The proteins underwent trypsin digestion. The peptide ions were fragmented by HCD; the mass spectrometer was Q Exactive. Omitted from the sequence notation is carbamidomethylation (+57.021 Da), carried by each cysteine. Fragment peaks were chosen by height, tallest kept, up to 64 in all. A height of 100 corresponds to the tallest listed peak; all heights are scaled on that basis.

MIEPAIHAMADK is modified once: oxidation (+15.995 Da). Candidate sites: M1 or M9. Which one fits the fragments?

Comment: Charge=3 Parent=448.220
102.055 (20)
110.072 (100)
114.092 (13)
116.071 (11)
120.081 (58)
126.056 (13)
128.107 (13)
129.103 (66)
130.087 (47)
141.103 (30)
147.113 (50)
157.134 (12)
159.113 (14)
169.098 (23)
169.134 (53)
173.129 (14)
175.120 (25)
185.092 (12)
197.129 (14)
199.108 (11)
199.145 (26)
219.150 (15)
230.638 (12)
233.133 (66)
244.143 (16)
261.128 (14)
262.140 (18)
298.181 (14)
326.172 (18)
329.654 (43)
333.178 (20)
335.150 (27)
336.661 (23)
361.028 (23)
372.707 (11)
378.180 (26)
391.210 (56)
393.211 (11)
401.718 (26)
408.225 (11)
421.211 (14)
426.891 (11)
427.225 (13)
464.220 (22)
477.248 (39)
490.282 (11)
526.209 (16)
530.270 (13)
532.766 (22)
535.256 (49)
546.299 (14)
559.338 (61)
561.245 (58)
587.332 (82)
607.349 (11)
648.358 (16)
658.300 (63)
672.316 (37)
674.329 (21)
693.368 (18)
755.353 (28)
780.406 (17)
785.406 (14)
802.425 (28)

The site that agrees with y9^2 at 477.248, y5 at 535.256 and y6 at 672.316 is M1 and not M9. The site is M1, that is, M[+15.9949]IEPAIHAMADK.

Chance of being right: 0.99
Peak assignments:
147.11 y1
262.14 y2
333.18 y3
464.22 y4
535.26 y5
672.32 y6
336.66 y6^2
785.41 y7
477.25 y9^2
261.13 b2
129.10 y1-18
130.09 y1-17
532.77 y10-18^2
197.13 b2-64
326.17 b3-64
607.35 b6-64
233.13 a2
426.89 precursor-64^3
490.28 PAIHA internal
102.06 imm(E)
110.07 imm(H)
427.23 precursor-64^3 isotope
Likely interfering peptide: SRFPVPPPECR, charge 3, m/z 447.90; its peaks: y1 175.12, b2 244.14, y2 335.15, b3 391.21, y4 561.25, b5 587.33, y5 658.30, y6 755.35